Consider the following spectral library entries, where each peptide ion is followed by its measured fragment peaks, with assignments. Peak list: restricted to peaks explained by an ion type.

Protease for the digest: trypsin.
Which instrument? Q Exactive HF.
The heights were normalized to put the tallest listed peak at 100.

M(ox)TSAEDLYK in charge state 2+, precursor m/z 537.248
84.045  28% = E-H2O immonium; 84.082  36% = K-NH3 immonium; 86.097  100% = L/I immonium; 88.040  4% = D immonium; 102.056  12% = E immonium; 129.103  52% = y(1)-H2O; 130.087  20% = y(1)-NH3; 136.076  53% = Y immonium
147.113  38% = y(1); 185.092  6% = b(2)-CH4SO; 221.096  13% = a(2); 249.091  17% = b(2); 292.167  4% = y(2)-H2O; 310.177  27% = y(2); 316.115  5% = int(AED); 403.147  5% = int(SAED)
423.262  10% = y(3); 667.332  14% = y(5); 738.370  13% = y(6); 825.401  26% = y(7); 926.450  7% = y(8)
ID confidence: secure, 99%

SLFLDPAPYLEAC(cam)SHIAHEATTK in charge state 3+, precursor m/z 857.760
201.124  88% = b(2); 213.087  11% = int(DP); 229.119  6% = int(LD); 233.129  14% = int(PY-CO); 233.165  40% = int(LF-CO); 248.160  6% = y(2); 261.124  15% = int(PY); 261.160  28% = int(LF)
284.124  14% = int(DPA); 322.186  10% = int(HIA); 330.181  6% = b(3)-H2O; 348.193  70% = b(3); 374.209  12% = int(PYL); 376.187  48% = int(FLD); 420.246  17% = y(4); 429.216  7% = int(PAPY)
461.277  6% = b(4); 503.251  9% = int(PYLE); 542.302  8% = int(PAPYL); 549.288  14% = y(5); 574.290  7% = int(PYLEA); 576.303  8% = b(5); 671.341  7% = int(PAPYLE); 686.348  11% = y(6)
757.387  20% = y(7); 784.377  12% = y(14)++; 870.474  11% = y(8); 905.433  11% = y(16)-H2O++; 914.440  100% = y(16)++; 949.953  16% = y(17)++; 998.487  79% = y(18)++; 1007.530  11% = y(9)
1056.000  18% = y(19)++; 1094.574  11% = y(10); 1112.537  7% = y(20)++; 1254.598  14% = y(11); 1325.625  23% = y(12); 1454.673  22% = y(13); 1567.759  11% = y(14); 1827.879  13% = y(16)
ID confidence: secure, 99%

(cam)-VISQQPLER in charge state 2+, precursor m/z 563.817
84.045  3% = E-H2O immonium; 86.097  23% = L/I immonium; 101.071  4% = Q immonium; 102.055  3% = E immonium; 129.103  100% = a(1); 173.129  2% = int(IS-CO); 175.119  12% = y(1); 201.123  2% = int(IS)
216.098  4% = int(SQ); 226.120  1% = int(QP); 242.187  47% = a(2); 270.182  7% = b(2); 287.137  2% = y(2)-NH3; 344.160  1% = int(SQQ); 357.215  2% = b(3); 497.274  4% = y(4)-NH3
514.300  12% = y(4); 642.359  3% = y(5); 753.387  2% = y(6)-NH3; 770.418  5% = y(6); 839.436  1% = y(7)-H2O; 840.429  1% = y(7)-NH3; 857.449  52% = y(7); 970.534  9% = y(8)
ID confidence: probable, 85%

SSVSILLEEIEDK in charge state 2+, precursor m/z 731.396
102.056  12% = E immonium; 129.103  22% = y(1)-H2O; 130.087  10% = y(1)-NH3; 147.077  25% = a(2); 147.113  20% = y(1); 157.061  10% = b(2)-H2O; 159.113  11% = int(SV-CO); 169.097  7% = int(SV-H2O)
173.129  23% = int(SI-CO); 175.072  46% = b(2); 187.108  22% = int(SV); 199.181  11% = int(IL-CO); 201.124  21% = int(SI); 215.140  11% = int(LE-CO); 227.175  14% = int(IL); 243.134  19% = int(LE)
256.130  73% = b(3)-H2O; 259.093  11% = int(EE); 262.140  38% = y(2); 274.140  24% = b(3); 296.197  7% = int(SIL-H2O); 314.208  14% = int(SIL); 343.162  88% = b(4)-H2O; 356.219  9% = int(LLE)
361.173  29% = b(4); 372.177  27% = int(LEE); 373.173  28% = y(3)-H2O; 391.183  31% = y(3); 446.263  7% = a(5); 456.247  25% = b(5)-H2O; 474.261  7% = b(5); 485.262  27% = int(LLEE)
504.268  31% = y(4); 615.302  8% = y(5)-H2O; 633.311  26% = y(5); 744.341  8% = y(6)-H2O; 762.353  49% = y(6); 875.438  74% = y(7); 988.522  100% = y(8); 1101.608  24% = y(9)
1188.639  54% = y(10)
ID confidence: secure, 99%